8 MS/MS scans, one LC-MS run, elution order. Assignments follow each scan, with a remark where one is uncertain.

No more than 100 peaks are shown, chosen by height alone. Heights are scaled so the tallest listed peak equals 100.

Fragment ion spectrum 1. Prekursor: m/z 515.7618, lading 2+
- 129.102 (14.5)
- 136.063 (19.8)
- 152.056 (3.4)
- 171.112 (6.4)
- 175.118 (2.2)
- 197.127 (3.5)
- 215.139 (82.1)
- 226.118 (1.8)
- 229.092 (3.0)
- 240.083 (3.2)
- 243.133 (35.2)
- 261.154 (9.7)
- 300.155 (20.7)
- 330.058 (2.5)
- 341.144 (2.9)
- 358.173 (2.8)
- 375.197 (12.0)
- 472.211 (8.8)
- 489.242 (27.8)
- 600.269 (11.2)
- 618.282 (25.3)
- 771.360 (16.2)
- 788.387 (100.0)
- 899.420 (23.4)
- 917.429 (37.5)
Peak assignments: y(2) +NK at 261.154; y(3) +N at 375.197; y(4) +N at 489.242; y(5) +E at 618.282; y(7) +GL at 788.387; y(8) +E at 917.429; b(2) +IE at 243.133; b(3) +G at 300.155; y(1)-H2O at 129.102; y(3)-NH3 at 358.173; y(4)-NH3 at 472.211; y(5)-H2O at 600.269; y(7)-NH3 at 771.360; y(8)-H2O at 899.420; a(2) at 215.139; GL internal at 171.112; NN internal at 229.092
Proposed peptides:
  IEGLENNNK | very strong, 99%
Calculated monoisotopic mass: 1029.5091 Da | Precursor mass error: -0.0 ppm | Order taken from the database: N8-K9

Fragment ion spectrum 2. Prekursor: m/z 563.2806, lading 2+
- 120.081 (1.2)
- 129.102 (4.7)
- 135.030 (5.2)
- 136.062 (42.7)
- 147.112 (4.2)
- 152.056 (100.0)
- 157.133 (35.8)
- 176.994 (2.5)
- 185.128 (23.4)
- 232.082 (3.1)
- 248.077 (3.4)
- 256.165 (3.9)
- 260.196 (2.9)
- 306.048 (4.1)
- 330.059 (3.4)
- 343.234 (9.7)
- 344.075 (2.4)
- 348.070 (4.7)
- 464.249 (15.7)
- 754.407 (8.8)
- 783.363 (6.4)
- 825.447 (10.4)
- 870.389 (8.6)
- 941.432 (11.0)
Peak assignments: y(1) +K at 147.112; y(3) +PV at 343.234; y(7) at 783.363; y(8) +S at 870.389; y(9) +A at 941.432; b(2) +AL at 185.128; b(3) +A at 256.165; y(1)-H2O at 129.102; a(2) at 157.133
Proposed peptides:
  ALASSVSS(ph)PVK | weak, 55%
  ALASSVS(ph)SPVK | very weak, 25%
  ALASS(ph)VSSPVK | very weak, 20%
Too few site-determining ions to place the modification firmly.

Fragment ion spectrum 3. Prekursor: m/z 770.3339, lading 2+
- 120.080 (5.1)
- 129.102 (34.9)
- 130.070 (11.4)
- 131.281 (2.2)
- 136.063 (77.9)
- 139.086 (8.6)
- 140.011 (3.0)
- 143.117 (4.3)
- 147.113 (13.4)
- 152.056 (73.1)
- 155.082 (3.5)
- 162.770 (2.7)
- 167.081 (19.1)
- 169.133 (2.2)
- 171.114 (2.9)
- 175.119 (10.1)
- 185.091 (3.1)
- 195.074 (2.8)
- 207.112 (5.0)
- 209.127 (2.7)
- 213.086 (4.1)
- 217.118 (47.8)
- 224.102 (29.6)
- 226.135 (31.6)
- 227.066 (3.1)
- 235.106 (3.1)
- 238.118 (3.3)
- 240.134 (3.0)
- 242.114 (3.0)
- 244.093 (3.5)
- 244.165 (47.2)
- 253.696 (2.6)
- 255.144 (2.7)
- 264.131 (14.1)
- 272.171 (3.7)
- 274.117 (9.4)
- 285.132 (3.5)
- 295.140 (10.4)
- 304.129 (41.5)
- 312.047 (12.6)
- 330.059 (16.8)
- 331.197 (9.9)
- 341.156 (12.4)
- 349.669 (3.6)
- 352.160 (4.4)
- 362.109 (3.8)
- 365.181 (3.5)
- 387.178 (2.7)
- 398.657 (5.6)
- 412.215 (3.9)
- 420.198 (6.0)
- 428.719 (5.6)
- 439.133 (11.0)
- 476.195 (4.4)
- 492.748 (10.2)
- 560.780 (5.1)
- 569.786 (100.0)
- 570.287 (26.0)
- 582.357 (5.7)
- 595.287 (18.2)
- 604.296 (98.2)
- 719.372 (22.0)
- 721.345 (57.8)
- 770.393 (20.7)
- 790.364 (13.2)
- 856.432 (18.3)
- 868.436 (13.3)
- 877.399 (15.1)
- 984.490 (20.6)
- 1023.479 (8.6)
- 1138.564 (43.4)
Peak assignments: y(1) +K at 147.113; y(2) +P at 244.165; y(3) +S at 331.197; y(7) at 719.372; y(8) +H at 856.432; y(8)++ at 428.719; y(10) +GA at 984.490; y(10)++ at 492.748; y(12) +PG at 1138.564; y(12)++ at 569.786; b(2) +AY at 235.106; y(1)-H2O at 129.102; y(12)-H2O++ at 560.780; y(13)-H3PO4++ at 604.296; b(3)-H3PO4 at 304.129; a(2) at 207.112; parent-H3PO4++ at 721.345; PG internal at 155.082; SP-H2O internal at 167.081; SP internal at 185.091; PGGAH internal at 420.198; y(12)++ 13C at 570.287
Proposed peptides:
  AYS(ph)PGGAHGMLSSPK | very strong, 99%
Calculated monoisotopic mass: 1538.6589 Da | Precursor mass error: -3.7 ppm | Order taken from the database: A1-Y2, P4-G5, G6-A7, G9-S12

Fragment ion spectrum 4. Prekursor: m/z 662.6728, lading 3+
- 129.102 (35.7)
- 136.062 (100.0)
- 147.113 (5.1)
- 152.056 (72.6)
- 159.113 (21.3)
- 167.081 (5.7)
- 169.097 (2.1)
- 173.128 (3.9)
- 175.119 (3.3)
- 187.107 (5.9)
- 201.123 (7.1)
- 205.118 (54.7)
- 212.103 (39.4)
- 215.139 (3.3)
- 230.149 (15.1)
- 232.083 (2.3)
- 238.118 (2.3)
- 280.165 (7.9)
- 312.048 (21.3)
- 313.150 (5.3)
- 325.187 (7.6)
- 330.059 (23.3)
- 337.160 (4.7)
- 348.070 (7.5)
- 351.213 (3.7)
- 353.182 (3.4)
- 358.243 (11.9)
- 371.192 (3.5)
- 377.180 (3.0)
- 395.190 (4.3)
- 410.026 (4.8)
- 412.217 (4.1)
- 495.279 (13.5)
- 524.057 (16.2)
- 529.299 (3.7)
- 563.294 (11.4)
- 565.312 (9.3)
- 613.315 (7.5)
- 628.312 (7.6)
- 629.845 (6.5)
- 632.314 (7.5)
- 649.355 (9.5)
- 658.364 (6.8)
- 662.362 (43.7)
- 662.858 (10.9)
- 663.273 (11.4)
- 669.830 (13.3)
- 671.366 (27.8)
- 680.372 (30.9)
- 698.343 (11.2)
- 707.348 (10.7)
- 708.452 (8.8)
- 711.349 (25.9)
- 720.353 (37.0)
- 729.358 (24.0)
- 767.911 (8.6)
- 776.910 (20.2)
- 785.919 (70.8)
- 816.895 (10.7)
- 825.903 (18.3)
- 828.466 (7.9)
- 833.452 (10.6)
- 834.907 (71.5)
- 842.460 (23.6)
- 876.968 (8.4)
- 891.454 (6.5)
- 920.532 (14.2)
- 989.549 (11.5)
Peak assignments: y(2) +SV at 205.118; y(5) +PNI at 529.299; b(2) +KT at 230.149; b(3) +K at 358.243; b(6) +PPR at 708.452; b(8) +PD at 920.532; b(11)++ +S(ph)PA at 628.312; b(13)++ +TT at 729.358; b(15)++ +PN at 834.907; b(16)++ +I at 891.454; y(2)-H2O at 187.107; y(6)-NH3 at 613.315; b(9)-H3PO4 at 989.549; b(9)-H3PO4++ at 495.279; b(12)-H3PO4++ at 629.845; b(12)-H2O++ at 669.830; b(13)-H3PO4++ at 680.372; b(13)-H2O++ at 720.353; b(15)-H3PO4++ at 785.919; b(15)-H2O++ at 825.903; b(16)-H3PO4++ at 842.460; PA internal at 169.097; IS-CO internal at 173.128; IS internal at 201.123; PN internal at 212.103; TPN internal at 313.150; PNI internal at 325.187; PPR internal at 351.213; PATT internal at 371.192; PNIS internal at 412.217; PPRPD internal at 563.294
Proposed peptides:
  KTKPPRPDS(ph)PATTPNISV | very strong, 99%
Calculated monoisotopic mass: 1984.9983 Da | Precursor mass error: -0.9 ppm | Order taken from the database: K1-T2, P4-R6, P7-D8, S9-A11, P14-N15, S17-V18

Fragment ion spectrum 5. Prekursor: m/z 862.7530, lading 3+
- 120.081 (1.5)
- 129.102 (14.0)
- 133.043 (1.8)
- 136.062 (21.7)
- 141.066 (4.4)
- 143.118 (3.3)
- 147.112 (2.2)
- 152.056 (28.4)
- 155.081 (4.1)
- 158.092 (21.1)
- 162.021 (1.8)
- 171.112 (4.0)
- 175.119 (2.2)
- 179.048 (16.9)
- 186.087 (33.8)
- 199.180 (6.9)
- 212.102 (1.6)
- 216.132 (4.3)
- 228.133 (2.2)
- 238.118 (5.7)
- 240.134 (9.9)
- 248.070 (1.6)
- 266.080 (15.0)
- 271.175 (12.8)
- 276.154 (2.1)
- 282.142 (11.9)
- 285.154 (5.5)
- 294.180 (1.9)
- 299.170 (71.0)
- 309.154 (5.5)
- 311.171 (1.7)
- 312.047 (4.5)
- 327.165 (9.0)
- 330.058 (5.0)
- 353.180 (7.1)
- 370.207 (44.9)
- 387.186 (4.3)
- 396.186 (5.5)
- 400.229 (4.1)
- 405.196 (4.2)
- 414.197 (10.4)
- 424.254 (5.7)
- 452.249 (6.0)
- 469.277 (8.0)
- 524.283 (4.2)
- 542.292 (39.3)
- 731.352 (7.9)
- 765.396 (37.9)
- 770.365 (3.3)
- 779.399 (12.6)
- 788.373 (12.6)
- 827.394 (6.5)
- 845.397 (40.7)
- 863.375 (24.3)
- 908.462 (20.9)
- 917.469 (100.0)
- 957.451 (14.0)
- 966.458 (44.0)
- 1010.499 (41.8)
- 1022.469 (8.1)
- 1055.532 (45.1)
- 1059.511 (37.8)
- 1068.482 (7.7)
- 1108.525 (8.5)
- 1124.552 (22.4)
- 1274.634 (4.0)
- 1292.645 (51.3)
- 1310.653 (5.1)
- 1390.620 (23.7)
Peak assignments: y(1) +K at 147.112; y(2) +E at 276.154; y(3) +E at 405.196; y(6) +PTQ at 731.352; y(7) +G at 788.373; y(8) +G at 845.397; y(10) +PI at 1055.532; y(13) +PAS(ph) at 1390.620; y(19)++ at 966.458; b(2) +NA at 186.087; b(3) +L at 299.170; b(4) +A at 370.207; b(5) +V at 469.277; y(1)-H2O at 129.102; y(3)-H2O at 387.186; y(7)-H2O at 770.365; y(8)-H2O at 827.394; y(8)-H2O++ at 414.197; y(11)-H3PO4 at 1124.552; y(13)-H3PO4 at 1292.645; y(19)-H3PO4++ at 917.469; y(19)-H2O++ at 957.451; y(20)-NH3++ at 1022.469; y(21)-H3PO4++ at 1010.499; b(3)-NH3 at 282.142; b(4)-NH3 at 353.180; b(5)-NH3 at 452.249; a(2) at 158.092; a(3) at 271.175; AV-CO internal at 143.118; PG internal at 155.081; AV internal at 171.112; GGP internal at 212.102; SK internal at 216.132; AVG internal at 228.133; PTQ-H2O internal at 309.154; PTQ internal at 327.165; PGTASK internal at 542.292
Proposed peptides:
  NALAVGEPGTASKPAS(ph)PIGGPTQEEK | very strong, 99%
Calculated monoisotopic mass: 2585.2374 Da | Precursor mass error: -0.1 ppm | Order taken from the database: N1-A2, G6-E7, P8-K13, P14-S16, P17-I18, P21-Q23

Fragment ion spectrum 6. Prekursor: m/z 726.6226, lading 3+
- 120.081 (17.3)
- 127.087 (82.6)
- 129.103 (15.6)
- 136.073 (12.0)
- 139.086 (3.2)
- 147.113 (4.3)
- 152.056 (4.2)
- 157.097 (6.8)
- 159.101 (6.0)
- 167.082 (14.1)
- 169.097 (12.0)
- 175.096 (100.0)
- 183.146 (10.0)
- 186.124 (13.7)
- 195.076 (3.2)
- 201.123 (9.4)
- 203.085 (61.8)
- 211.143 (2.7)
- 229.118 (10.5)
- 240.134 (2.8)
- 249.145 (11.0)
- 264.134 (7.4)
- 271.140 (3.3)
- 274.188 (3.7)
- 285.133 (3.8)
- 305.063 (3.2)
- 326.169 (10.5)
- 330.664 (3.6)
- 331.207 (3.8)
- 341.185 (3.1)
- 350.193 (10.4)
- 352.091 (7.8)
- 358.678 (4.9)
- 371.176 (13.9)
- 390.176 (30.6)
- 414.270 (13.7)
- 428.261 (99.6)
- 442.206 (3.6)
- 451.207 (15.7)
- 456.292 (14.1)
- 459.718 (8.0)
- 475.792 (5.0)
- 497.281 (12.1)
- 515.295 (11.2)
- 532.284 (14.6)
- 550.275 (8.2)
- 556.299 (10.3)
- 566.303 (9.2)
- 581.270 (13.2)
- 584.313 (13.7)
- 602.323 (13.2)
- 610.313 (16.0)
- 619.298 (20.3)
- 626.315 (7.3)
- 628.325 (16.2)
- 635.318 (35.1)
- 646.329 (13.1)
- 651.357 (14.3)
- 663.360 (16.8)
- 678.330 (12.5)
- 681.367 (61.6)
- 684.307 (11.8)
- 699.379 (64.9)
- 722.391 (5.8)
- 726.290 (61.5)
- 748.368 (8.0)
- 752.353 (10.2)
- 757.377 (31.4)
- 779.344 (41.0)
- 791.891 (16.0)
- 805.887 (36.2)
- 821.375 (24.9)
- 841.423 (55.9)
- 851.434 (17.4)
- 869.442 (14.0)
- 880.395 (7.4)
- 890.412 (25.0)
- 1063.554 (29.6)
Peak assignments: y(2) +VR at 274.188; y(3) +G at 331.207; y(4) +P at 428.261; y(7) +PSS(ph) at 779.344; y(7)++ at 390.176; y(8) +T at 880.395; y(11)++ +PPS at 581.270; b(2) +AM at 203.085; y(5)-H3PO4 at 497.281; y(5)-H3PO4++ at 249.145; y(6)-H3PO4 at 584.313; y(7)-H3PO4 at 681.367; y(7)-H3PO4++ at 341.185; y(9)-H3PO4 at 869.442; y(11)-H3PO4 at 1063.554; y(11)-H3PO4++ at 532.284; y(13)-H3PO4++ at 684.307; b(4)-H3PO4 at 371.176; b(7)-H3PO4 at 752.353; PSS(ph) internal at 352.091; Imm-F at 120.081
Proposed peptides:
  AMVS(ph)PFHS(ph)PPSTPSS(ph)PGVR | moderate, 75%
  AMVS(ph)PFHS(ph)PPSTPS(ph)SPGVR | very weak, 10%
  AMVS(ph)PFHS(ph)PPST(ph)PSSPGVR | very weak, 10%
Too few site-determining ions to place the modification firmly.

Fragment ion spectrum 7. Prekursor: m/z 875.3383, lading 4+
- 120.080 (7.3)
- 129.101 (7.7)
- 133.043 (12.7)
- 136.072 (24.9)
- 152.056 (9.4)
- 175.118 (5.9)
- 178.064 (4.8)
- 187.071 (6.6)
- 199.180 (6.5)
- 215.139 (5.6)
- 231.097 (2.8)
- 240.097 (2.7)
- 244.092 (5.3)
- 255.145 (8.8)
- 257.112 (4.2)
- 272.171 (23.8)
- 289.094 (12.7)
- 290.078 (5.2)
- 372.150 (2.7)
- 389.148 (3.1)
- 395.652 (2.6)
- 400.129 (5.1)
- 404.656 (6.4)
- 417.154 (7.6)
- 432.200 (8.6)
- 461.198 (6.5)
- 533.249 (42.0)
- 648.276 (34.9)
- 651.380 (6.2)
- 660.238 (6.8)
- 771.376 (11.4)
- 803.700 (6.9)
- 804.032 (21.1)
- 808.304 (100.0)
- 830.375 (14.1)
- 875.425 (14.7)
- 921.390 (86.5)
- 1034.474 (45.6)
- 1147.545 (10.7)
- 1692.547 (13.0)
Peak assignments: y(1) +R at 175.118; y(2) +P at 272.171; y(3) +C(cam) at 432.200; y(4) +T at 533.249; y(5) +D at 648.276; y(6) +C(cam) at 808.304; y(6)++ at 404.656; y(7) +L at 921.390; y(7)++ at 461.198; y(8) +I at 1034.474; b(13) at 1692.547; y(2)-NH3 at 255.145; y(6)-H2O++ at 395.652; GE internal at 187.071; QD internal at 244.092; C(cam)Q internal at 289.094; C(cam)E internal at 290.078; QGGE internal at 372.150; C(cam)EV internal at 389.148; C(cam)QQ internal at 417.154; Imm-C(cam) at 133.043
Proposed peptides:
  DGYET(ph)DHQDYC(cam)EVC(cam)QQGGEIILC(cam)DTC(cam)PR | weak, 40%
  DGY(ph)ETDHQDYC(cam)EVC(cam)QQGGEIILC(cam)DTC(cam)PR | very weak, 25%
  DGYETDHQDY(ph)C(cam)EVC(cam)QQGGEIILC(cam)DTC(cam)PR | very weak, 25%
Too few site-determining ions to place the modification firmly.

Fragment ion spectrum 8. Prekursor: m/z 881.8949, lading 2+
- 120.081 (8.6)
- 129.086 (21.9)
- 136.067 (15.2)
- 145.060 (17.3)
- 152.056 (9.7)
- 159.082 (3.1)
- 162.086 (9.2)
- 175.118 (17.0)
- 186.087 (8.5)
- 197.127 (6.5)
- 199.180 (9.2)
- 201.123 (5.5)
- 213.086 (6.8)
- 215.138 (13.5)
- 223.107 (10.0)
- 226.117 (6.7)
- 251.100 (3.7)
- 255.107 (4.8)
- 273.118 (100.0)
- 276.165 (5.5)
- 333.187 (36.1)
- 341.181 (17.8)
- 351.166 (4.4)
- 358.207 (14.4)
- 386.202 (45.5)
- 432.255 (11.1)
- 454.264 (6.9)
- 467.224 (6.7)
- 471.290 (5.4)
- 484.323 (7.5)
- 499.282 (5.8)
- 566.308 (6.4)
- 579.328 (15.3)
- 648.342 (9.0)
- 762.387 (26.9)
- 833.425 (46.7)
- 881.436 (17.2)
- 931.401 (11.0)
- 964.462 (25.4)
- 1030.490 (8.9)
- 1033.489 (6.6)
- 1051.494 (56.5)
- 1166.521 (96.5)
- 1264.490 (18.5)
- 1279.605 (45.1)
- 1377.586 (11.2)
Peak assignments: y(1) +R at 175.118; y(2) +T at 276.165; y(3) +G at 333.187; y(4) +V at 432.255; y(5) +F at 579.328; y(8) +ANS(ph) at 931.401; y(11) +DSM at 1264.490; y(12) +I at 1377.586; b(2) +SG at 145.060; b(3) +Q at 273.118; b(4) +L at 386.202; b(5) +I at 499.282; y(6)-H3PO4 at 648.342; y(7)-H3PO4 at 762.387; y(8)-H3PO4 at 833.425; y(9)-H3PO4 at 964.462; y(10)-H3PO4 at 1051.494; y(11)-H3PO4 at 1166.521; y(12)-H3PO4 at 1279.605; b(3)-H2O at 255.107; a(4) at 358.207; a(5) at 471.290; GQ internal at 186.087; Imm-F at 120.081
Proposed peptides:
  SGQLIDSMANS(ph)FVGTR | very strong, 99%
Calculated monoisotopic mass: 1761.7757 Da | Precursor mass error: -0.3 ppm | Order taken from the database: S1-G2, D6-M8, A9-S11

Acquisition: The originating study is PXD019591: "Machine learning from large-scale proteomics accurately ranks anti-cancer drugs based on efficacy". Material from Homo sapiens was analysed. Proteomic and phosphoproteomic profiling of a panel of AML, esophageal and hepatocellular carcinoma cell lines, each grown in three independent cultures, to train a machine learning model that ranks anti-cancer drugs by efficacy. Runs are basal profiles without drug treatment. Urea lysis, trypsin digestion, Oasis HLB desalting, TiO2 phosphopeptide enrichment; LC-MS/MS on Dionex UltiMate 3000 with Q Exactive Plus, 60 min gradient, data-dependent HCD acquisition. Sample conditions: material: cancer cell line. The digest was prepared with trypsin. Tandem mass spectra were obtained on Q Exactive Plus.